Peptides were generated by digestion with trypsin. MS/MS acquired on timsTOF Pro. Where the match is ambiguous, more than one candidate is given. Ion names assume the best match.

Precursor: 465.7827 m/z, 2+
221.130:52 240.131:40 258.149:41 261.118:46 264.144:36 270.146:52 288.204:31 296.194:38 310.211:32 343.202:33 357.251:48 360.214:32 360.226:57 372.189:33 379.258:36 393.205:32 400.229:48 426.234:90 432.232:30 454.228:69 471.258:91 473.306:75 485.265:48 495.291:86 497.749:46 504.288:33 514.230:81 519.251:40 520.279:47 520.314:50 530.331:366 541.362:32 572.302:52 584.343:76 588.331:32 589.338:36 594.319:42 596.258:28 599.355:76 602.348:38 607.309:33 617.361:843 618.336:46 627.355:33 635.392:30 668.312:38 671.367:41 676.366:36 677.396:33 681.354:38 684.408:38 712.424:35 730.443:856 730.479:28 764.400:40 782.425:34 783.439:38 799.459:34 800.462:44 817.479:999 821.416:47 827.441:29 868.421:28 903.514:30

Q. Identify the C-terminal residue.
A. K (lysine).

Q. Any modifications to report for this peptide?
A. No reportable modification.

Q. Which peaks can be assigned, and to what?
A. b3-H2O 296.194, y3-NH3 343.202, y3 360.226, int SGIN 372.189, y4 473.306, y5 530.331, y6-H2O 599.355, y6 617.361, y7-H2O 712.424, y7 730.443, y8-H2O 799.459, y8-NH3 800.462, y8 817.479

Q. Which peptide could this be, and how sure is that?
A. LSLSGINVK (99%)

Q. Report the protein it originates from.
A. Efflux transporter, RND family, MFP subunit (Fjoh_3932, A5FCY2), residues 170 to 178.

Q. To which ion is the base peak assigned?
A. m/z 817.479 is due to y8, that is, the last 8 residues (SLSGINVK), charge 1+.